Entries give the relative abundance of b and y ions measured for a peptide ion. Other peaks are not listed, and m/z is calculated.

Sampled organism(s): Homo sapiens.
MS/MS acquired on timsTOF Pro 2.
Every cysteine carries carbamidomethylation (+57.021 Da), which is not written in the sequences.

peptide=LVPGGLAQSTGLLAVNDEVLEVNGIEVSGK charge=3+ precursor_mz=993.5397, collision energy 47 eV
291.166 <100> (y3); 390.235 <38> (y4); 519.277 <75> (y5); 537.340 <41> (b6); 572.814 <77> (y11 2+);
608.377 <48> (b7); 632.361 <75> (y6); 689.383 <64> (y7); 736.435 <53> (b8); 744.383 <28> (y14 2+);
803.426 <60> (y8); 823.467 <32> (b9); 850.939 <30> (y16 2+); 886.457 <37> (y17 2+); 902.494 <61> (y9);
924.515 <66> (b10); 981.536 <30> (b11); 999.541 <6> (y19 2+); 1031.537 <83> (y10); 1094.620 <12> (b12);
1144.621 <75> (y11); 1186.121 <51> (y23 2+); 1207.704 <31> (b13); 1243.689 <43> (y12); 1278.742 <26> (b14);
1335.203 <66> (y27 2+); 1377.810 <34> (b15); 1487.759 <43> (y14); 1491.853 <15> (b16); 1601.802 <19> (y15)

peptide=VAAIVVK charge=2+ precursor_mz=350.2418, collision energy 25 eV
246.181 <48> (y2); 345.250 <25> (y3); 355.234 <18> (b4); 454.302 <16> (b5); 458.334 <28> (y4);
529.371 <23> (y5); 600.408 <100> (y6)

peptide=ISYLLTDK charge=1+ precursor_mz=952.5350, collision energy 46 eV
262.140 <27> (y2); 363.187 <48> (y3); 476.271 <48> (y4); 477.271 <70> (b4); 590.355 <100> (b5);
691.403 <41> (b6); 806.429 <33> (b7)

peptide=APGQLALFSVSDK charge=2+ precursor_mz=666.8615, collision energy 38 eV
226.119 <15> (b3); 349.172 <96> (y3); 354.177 <23> (b4); 448.240 <21> (y4); 467.261 <23> (b5);
535.272 <47> (y5); 538.298 <28> (b6); 651.382 <18> (b7); 682.341 <37> (y6); 795.425 <40> (y7);
798.451 <15> (b8); 866.462 <100> (y8); 885.483 <14> (b9); 979.546 <45> (y9); 984.551 <5> (b10);
1071.583 <10> (b11); 1107.604 <7> (y10); 1164.626 <33> (y11); 1186.610 <9> (b12); 1261.679 <8> (y12)

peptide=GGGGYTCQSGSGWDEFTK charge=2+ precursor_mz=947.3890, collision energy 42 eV
248.160 <100> (y2); 392.156 <49> (b5); 395.229 <50> (y3); 493.204 <43> (b6); 524.271 <81> (y4);
639.298 <65> (y5); 653.235 <38> (b7); 781.293 <39> (b8); 868.325 <6> (b9); 882.399 <6> (y7);
925.347 <54> (b10); 969.431 <54> (y8); 1012.379 <63> (b11); 1026.453 <57> (y9); 1069.400 <34> (b12);
1113.485 <46> (y10); 1241.543 <38> (y11); 1255.480 <26> (b13); 1401.574 <43> (y12); 1502.622 <27> (y13)

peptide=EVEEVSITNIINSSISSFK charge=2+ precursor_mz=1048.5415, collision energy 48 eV
229.118 <59> (b2); 294.181 <30> (y2); 358.161 <45> (b3); 468.245 <48> (y4); 487.203 <43> (b4);
581.329 <23> (y5); 586.272 <37> (b5); 668.361 <57> (y6); 673.304 <46> (b6); 755.393 <38> (y7);
786.388 <25> (b7); 869.436 <100> (y8); 887.436 <52> (b8); 982.520 <21> (y9); 1001.479 <38> (b9);
1095.604 <11> (y10); 1114.563 <35> (b10); 1209.647 <34> (y11); 1227.647 <18> (b11); 1310.695 <26> (y12);
1423.779 <51> (y13); 1510.811 <28> (y14)

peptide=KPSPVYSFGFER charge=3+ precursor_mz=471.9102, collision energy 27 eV
380.205 <71> (b7 2+); 451.230 <60> (y3); 502.745 <5> (y8 2+); 508.251 <44> (y4); 509.308 <44> (b5);
655.320 <77> (y5); 672.372 <100> (b6); 742.352 <28> (y6); 759.404 <39> (b7)

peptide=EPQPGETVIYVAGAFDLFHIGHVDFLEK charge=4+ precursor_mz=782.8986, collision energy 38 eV
355.161 <34> (b3); 389.239 <35> (y3); 452.214 <10> (b4); 509.235 <26> (b5); 536.308 <44> (y4);
597.817 <40> (y10 2+); 638.278 <10> (b6); 651.335 <45> (y5); 671.351 <26> (y11 2+); 727.893 <100> (y12 2+);
739.326 <18> (b7); 750.403 <35> (y6); 785.407 <38> (y13 2+); 838.394 <46> (b8); 858.941 <36> (y14 2+);
887.462 <23> (y7); 894.459 <44> (y15 2+); 922.970 <59> (y16 2+); 944.484 <35> (y8); 951.478 <53> (b9);
958.489 <93> (y17 2+); 1008.023 <31> (y18 2+); 1057.568 <40> (y9); 1089.555 <20> (y19 2+); 1114.542 <37> (b10);
1146.097 <38> (y20 2+); 1194.627 <41> (y10); 1195.631 <20> (y21 2+); 1213.610 <18> (b11); 1341.668 <5> (b13);
1341.695 <18> (y11); 1454.779 <19> (y12)

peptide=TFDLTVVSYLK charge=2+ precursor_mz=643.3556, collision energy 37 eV
249.123 <36> (b2); 260.197 <69> (y2); 364.150 <100> (b3); 477.234 <56> (b4); 510.292 <77> (y4);
578.282 <67> (b5); 609.361 <93> (y5); 708.429 <47> (y6); 809.477 <52> (y7); 922.561 <86> (y8);
1037.588 <86> (y9)

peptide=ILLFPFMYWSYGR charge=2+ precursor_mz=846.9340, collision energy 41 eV
340.259 <100> (b3); 482.236 <89> (y4); 487.328 <92> (b4); 668.315 <76> (y5); 831.378 <32> (y6);
962.419 <51> (y7); 1109.487 <81> (y8); 1206.540 <66> (y9); 1353.609 <58> (y10)